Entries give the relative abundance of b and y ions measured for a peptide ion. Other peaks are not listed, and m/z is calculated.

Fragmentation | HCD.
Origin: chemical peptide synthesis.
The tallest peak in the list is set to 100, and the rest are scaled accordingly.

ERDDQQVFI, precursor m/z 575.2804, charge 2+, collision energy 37
	132.102:13.2 <y1>
	279.170:32.2 <y2>
	286.151:3.1 <b2>
	322.635:11.2 <b5++>
	386.665:6.2 <b6++>
	401.178:3.4 <b3>
	436.199:1.1 <b7++>
	516.205:35.8 <b4>
	644.263:31.8 <b5>
	772.322:100.0 <b6>
	871.390:33.1 <b7>
	1018.459:4.6 <b8>

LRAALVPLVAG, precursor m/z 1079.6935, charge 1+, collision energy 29
	270.192:22.1 <b2>
	341.230:10.8 <b3>
	412.267:10.1 <b4>
	456.282:87.1 <y5>
	525.351:35.7 <b5>
	555.350:11.3 <y6>
	624.419:100.0 <b6>
	834.556:19.4 <b8>
	933.624:21.9 <b9>
	1004.661:41.7 <b10>

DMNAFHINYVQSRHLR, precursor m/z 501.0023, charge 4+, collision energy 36
	175.119:20.8 <y1>
	247.075:7.4 <b2>
	288.203:2.7 <y2>
	334.701:2.0 <y5++>
	361.118:2.3 <b3>
	398.730:6.5 <y6++>
	425.262:8.0 <y3>
	432.155:0.7 <b4>
	448.265:7.6 <y7++>
	474.929:45.1 <y11+++>
	523.951:10.2 <y12+++>
	529.796:15.0 <y8++>
	547.630:4.5 <y13+++>
	585.645:6.5 <y14+++>
	586.818:82.4 <y9++>
	629.325:0.8 <y15+++>
	643.360:100.0 <y10++>
	711.889:61.9 <y11++>
	785.423:18.8 <y12++>
	820.942:2.6 <y13++>
	1172.628:1.1 <y9>

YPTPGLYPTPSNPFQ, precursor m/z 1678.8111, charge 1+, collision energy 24
	792.393:25.1 <b7>
	887.426:100.0 <y8>
	990.493:41.4 <b9>
	1050.489:25.2 <y9>
	1174.578:14.4 <b11>
	1288.621:50.1 <b12>
	1317.647:77.3 <y12>
	1418.695:26.8 <y13>
	1532.742:22.5 <b14>

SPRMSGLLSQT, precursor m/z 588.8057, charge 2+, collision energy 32
	120.066:57.7 <y1>
	185.092:16.4 <b2>
	248.124:12.5 <y2>
	335.156:5.9 <y3>
	365.189:7.5 <b7++>
	421.731:9.6 <b8++>
	465.247:32.1 <b9++>
	529.277:86.1 <b10++>
	545.290:12.2 <y10++>
	559.266:14.3 <b5>
	616.287:8.6 <b6>
	705.378:4.4 <y7>
	729.371:93.3 <b7>
	842.455:100.0 <b8>
	929.487:40.3 <b9>
	1057.546:11.2 <b10>

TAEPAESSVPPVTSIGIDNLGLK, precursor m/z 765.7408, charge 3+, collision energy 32
	147.113:23.0 <y1>
	173.092:45.5 <b2>
	260.197:7.7 <y2>
	302.135:17.3 <b3>
	317.218:17.2 <y3>
	399.187:6.7 <b4>
	430.302:5.4 <y4>
	470.225:8.0 <b5>
	544.345:15.9 <y5>
	599.267:16.9 <b6>
	659.372:19.5 <y6>
	663.885:5.2 <y13++>
	712.411:78.6 <y14++>
	772.456:14.6 <y7>
	829.478:100.0 <y8>
	872.400:16.9 <b9>
	942.562:13.2 <y9>
	1029.594:15.1 <y10>
	1130.642:23.8 <y11>
	1326.763:12.5 <y13>
	1423.816:12.1 <y14>